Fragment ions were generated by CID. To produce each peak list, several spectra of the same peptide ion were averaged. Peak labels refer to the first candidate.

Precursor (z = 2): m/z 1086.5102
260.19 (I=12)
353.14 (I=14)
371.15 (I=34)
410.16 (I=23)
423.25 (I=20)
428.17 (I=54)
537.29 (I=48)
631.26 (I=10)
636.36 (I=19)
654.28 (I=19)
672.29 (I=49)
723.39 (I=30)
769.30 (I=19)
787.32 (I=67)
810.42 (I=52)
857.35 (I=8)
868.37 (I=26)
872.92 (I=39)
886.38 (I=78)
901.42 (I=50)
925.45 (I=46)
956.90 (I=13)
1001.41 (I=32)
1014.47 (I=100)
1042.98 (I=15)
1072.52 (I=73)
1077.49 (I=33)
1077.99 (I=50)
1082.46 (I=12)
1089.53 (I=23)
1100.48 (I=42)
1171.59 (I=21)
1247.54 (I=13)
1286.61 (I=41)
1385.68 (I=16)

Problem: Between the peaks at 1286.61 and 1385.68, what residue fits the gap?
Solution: The gap equals 99.07 and corresponds to valine (V), which has a residue mass of 99.07.

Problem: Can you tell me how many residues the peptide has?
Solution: 20 residues long.

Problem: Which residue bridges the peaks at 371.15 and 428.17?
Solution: The residue mass of glycine (G) is 57.02, which matches the gap of 57.02.

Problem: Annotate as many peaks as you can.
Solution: 260.19 = y_2 +IK; 423.25 = y_3 +Y; 537.29 = y_4 +N; 636.36 = y_5 +V; 723.39 = y_6 +S; 810.42 = y_7 +S; 925.45 = y_8 +D; 1072.52 = y_9 +F; 1171.59 = y_10 +V; 1286.61 = y_11 +D; 1385.68 = y_12 +V; 872.92 = y_15^2 +PFD; 901.42 = y_16^2 +G; 1014.47 = y_18^2 +PE; 1042.98 = y_19^2 +G; 371.15 = b_4; 428.17 = b_5 +G; 672.29 = b_7 +PF; 787.32 = b_8 +D; 886.38 = b_9 +V; 1001.41 = b_10 +D; 1100.48 = b_11 +V; 1247.54 = b_12 +F; 353.14 = b_4-H2O; 410.16 = b_5-H2O; 654.28 = b_7-H2O; 769.30 = b_8-H2O; 868.37 = b_9-H2O; 1082.46 = b_11-H2O; 1077.49 = p-H2O^2; 1077.99 = p-NH3^2

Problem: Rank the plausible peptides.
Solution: SGPEGPFDVDVFDSSVNYIK
Confidence: confident, 99%